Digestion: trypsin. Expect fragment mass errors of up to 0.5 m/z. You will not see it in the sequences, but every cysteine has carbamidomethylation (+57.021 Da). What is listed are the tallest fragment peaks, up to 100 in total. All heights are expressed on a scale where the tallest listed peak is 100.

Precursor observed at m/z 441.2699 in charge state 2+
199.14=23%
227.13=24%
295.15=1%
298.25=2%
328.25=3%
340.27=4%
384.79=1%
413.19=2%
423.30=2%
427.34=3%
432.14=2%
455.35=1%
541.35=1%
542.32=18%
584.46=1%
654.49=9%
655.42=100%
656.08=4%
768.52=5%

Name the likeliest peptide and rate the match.
LLLDELR[Label:13C(6)15N(4)] 0.95; alternatively IIIDELR[Label:13C(6)15N(4)] 0.05

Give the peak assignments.
655.42 is y5, 227.13 is b2, 199.14 is a2, 542.32 is y4, 768.52 is y6, 340.27 is b3, 328.25 is y5(2+), 427.34 is y3, 298.25 is y2, 584.46 is b5, 455.35 is b4

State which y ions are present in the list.
y2, y3, y4, y5 and y6.

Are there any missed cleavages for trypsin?
None present.